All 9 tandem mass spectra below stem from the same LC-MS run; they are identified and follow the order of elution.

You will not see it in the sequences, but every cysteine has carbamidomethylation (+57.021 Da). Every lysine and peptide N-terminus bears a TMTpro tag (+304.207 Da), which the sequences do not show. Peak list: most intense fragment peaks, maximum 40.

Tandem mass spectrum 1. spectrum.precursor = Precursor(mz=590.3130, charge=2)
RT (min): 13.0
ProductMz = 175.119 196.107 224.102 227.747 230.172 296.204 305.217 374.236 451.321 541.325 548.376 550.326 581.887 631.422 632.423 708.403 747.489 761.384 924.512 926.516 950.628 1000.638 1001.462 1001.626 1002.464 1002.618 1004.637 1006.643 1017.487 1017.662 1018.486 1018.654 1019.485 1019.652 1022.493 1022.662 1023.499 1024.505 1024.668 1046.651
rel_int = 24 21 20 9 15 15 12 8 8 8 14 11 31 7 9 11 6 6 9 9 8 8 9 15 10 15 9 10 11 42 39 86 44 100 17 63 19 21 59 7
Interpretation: NLNNNMR
Probability correct: 0.90
Ions assigned:
175.119 → y1
761.384 → y6
305.217 → intact tag

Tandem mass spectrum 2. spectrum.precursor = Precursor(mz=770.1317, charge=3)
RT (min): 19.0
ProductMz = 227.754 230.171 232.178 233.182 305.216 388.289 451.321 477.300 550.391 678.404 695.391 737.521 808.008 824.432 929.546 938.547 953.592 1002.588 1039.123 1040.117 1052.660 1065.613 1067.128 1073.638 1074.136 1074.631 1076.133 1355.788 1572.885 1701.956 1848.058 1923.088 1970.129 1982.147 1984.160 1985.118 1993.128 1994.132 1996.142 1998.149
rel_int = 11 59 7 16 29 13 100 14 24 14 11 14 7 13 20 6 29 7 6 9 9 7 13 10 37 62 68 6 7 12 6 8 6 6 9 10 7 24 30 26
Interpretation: KTDVKEEDK
Probability correct: 0.99
Ions assigned:
451.321 → y1
695.391 → y3
824.432 → y4
678.404 → y6²⁺
737.521 → b1
953.592 → b3
477.300 → b3²⁺
1052.660 → b4
929.546 → b8²⁺
305.216 → intact tag

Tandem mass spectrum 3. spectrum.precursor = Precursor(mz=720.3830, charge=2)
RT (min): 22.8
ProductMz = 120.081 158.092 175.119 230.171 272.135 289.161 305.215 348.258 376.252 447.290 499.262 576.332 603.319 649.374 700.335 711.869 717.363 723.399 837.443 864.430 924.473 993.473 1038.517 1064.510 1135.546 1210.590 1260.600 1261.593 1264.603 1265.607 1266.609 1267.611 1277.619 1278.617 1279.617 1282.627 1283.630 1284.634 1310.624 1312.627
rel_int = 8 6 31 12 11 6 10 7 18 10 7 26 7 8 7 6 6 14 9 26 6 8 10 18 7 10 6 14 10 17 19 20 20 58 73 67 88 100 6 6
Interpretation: AAEFNSNLNR
Probability correct: 0.99
Ions assigned:
175.119 → y1
289.161 → y2
603.319 → y5
717.363 → y6
864.430 → y7
993.473 → y8
1064.510 → y9
376.252 → b1
447.290 → b2
576.332 → b3
723.399 → b4
837.443 → b5
924.473 → b6
1038.517 → b7
158.092 → y1-NH3
272.135 → y2-NH3
499.262 → y4-NH3
700.335 → y6-NH3
348.258 → a1
711.869 → prec-NH3²⁺
120.081 → immonium F
305.215 → intact tag

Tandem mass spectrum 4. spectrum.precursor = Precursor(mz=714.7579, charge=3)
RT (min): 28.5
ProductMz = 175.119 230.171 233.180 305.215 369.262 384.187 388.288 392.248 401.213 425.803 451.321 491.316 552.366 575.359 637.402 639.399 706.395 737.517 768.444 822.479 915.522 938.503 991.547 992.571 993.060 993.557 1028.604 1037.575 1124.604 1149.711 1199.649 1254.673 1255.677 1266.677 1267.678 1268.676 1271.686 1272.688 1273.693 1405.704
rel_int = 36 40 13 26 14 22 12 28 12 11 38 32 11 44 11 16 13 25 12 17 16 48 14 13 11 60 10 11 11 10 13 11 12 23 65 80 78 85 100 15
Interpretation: KLPSDPQESTK
Probability correct: 0.99
Ions assigned:
451.321 → y1
552.366 → y2
639.399 → y3
768.444 → y4
993.557 → y6
737.517 → b1
369.262 → b1²⁺
425.803 → b2²⁺
1149.711 → b5
575.359 → b5²⁺
305.215 → intact tag

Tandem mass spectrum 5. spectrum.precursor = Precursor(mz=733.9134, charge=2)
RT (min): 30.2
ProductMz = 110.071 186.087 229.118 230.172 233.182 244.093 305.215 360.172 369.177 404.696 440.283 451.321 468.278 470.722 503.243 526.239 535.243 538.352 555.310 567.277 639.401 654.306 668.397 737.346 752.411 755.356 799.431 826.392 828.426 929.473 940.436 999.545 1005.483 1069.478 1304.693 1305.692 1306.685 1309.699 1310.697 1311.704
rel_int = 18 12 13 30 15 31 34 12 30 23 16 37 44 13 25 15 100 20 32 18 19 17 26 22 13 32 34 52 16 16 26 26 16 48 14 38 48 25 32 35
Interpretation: YSICTSK
Probability correct: 0.99
Ions assigned:
451.321 → y1
538.352 → y2
639.401 → y3
799.431 → y4
999.545 → y6
468.278 → b1
555.310 → b2
668.397 → b3
828.426 → b4
929.473 → b5
440.283 → a1
305.215 → intact tag

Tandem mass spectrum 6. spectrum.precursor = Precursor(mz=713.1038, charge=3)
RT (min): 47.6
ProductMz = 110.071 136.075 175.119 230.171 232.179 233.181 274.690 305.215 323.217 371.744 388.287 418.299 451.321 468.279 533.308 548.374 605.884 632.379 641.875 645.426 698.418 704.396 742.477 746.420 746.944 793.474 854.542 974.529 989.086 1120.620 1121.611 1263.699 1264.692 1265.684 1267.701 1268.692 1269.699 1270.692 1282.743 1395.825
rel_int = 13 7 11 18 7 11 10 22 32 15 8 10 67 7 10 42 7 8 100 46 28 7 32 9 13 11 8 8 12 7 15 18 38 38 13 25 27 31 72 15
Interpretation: LTRPVPAGADLPPPK
Probability correct: 0.90
Ions assigned:
451.321 → y1
548.374 → y2
274.690 → y2²⁺
645.426 → y3
323.217 → y3²⁺
742.477 → y4
371.744 → y4²⁺
418.299 → b1
1282.743 → b10
641.875 → b10²⁺
1395.825 → b11
698.418 → b11²⁺
746.944 → b12²⁺
854.542 → b5-NH3
305.215 → intact tag

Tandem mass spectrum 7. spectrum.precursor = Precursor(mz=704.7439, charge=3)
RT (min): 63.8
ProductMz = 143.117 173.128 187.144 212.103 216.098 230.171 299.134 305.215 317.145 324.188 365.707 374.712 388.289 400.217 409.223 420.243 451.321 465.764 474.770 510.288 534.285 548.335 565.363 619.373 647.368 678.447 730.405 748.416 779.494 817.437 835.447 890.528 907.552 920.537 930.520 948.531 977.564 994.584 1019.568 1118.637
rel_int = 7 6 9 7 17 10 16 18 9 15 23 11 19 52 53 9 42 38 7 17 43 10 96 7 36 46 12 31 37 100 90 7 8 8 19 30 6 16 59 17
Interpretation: DNLTSIAVSQTLNK
Probability correct: 0.99
Ions assigned:
451.321 → y1
565.363 → y2
678.447 → y3
779.494 → y4
907.552 → y5
994.584 → y6
420.243 → b1
534.285 → b2
647.368 → b3
748.416 → b4
835.447 → b5
948.531 → b6
1019.568 → b7
1118.637 → b8
548.335 → y2-NH3
890.528 → y5-NH3
977.564 → y6-NH3
730.405 → b4-H2O
817.437 → b5-H2O
930.520 → b6-H2O
619.373 → a3
920.537 → a6
216.098 → internal-SQ
299.134 → internal-SQT-H2O
317.145 → internal-SQT
305.215 → intact tag

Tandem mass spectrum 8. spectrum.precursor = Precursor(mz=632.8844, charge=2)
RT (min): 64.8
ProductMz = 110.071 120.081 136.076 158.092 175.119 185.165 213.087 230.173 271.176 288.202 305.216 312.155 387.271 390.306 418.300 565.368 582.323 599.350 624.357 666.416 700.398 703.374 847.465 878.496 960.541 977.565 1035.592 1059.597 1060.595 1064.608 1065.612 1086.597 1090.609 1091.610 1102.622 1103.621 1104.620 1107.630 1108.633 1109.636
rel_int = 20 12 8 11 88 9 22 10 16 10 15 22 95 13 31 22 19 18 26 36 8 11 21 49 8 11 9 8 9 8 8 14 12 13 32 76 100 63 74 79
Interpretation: LFTPDVIR
Probability correct: 0.99
Ions assigned:
175.119 → y1
288.202 → y2
387.271 → y3
599.350 → y5
700.398 → y6
847.465 → y7
418.300 → b1
565.368 → b2
666.416 → b3
878.496 → b5
977.565 → b6
158.092 → y1-NH3
271.176 → y2-NH3
582.323 → y5-NH3
390.306 → a1
213.087 → internal-PD
312.155 → internal-PDV
120.081 → immonium F
305.216 → intact tag

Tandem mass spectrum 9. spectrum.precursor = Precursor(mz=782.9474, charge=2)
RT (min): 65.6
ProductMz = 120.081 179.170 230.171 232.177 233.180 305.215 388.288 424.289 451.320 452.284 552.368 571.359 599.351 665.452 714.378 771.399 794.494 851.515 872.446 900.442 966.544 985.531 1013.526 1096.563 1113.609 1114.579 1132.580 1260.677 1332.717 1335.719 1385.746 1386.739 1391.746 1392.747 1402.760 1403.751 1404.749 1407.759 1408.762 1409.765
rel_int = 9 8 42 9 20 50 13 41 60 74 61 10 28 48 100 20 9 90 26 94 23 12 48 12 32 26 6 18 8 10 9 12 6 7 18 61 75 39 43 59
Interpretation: FFDGELTK
Probability correct: 0.99
Ions assigned:
451.320 → y1
552.368 → y2
665.452 → y3
794.494 → y4
851.515 → y5
966.544 → y6
1113.609 → y7
452.284 → b1
599.351 → b2
714.378 → b3
771.399 → b4
900.442 → b5
1013.526 → b6
1114.579 → b7
1096.563 → b7-H2O
424.289 → a1
571.359 → a2
872.446 → a5
985.531 → a6
120.081 → immonium F
305.215 → intact tag

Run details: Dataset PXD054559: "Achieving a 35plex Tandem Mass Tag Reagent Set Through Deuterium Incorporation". The specimen is from Homo sapiens. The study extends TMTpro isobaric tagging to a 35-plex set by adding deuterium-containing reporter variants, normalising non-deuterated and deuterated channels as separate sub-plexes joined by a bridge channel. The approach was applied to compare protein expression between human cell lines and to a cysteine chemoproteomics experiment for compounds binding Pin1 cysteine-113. The sample: material: cells. Enzymatic digestion was performed using trypsin. The method of fragmentation was HCD.